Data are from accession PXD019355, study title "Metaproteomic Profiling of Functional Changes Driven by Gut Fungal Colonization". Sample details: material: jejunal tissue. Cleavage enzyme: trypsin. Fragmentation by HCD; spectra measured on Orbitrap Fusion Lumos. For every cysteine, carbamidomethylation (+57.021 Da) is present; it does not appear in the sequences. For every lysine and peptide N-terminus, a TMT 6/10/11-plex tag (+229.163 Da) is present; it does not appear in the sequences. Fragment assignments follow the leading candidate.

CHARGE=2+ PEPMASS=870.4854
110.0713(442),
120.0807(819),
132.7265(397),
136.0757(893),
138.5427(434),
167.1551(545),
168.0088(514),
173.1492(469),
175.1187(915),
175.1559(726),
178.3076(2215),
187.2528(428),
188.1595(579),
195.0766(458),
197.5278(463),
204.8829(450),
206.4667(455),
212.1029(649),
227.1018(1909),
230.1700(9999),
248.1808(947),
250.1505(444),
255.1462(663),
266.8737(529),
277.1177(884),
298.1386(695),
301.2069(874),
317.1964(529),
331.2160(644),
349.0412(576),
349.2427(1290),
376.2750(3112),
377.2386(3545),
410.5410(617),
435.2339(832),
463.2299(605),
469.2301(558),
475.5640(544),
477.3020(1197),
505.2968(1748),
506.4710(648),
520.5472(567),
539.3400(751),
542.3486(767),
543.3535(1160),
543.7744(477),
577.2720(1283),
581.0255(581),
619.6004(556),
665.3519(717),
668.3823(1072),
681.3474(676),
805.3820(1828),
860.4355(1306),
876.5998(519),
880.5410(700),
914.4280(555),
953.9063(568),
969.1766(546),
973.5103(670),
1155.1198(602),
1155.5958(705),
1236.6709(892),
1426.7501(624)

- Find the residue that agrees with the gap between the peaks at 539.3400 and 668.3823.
  The two peaks differ by 129.0423; this matches glutamate (E), residue mass 129.0426.

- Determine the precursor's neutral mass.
  1738.956 Da, the result of (m/z minus 1.00728) times 2.

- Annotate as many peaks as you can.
  120.0807 → Imm-F
136.0757 → Imm-Y
230.1700 → intact tag
349.2427 → a1
376.2750 → y1
377.2386 → b1
469.2301 → PEEL internal
477.3020 → a2
505.2968 → b2
539.3400 → y2
668.3823 → y3
860.4355 → b5
880.5410 → y5
973.5103 → b6

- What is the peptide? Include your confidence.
    FQPEELVEYK (99%)

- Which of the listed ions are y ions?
  y1, y2, y3 and y5.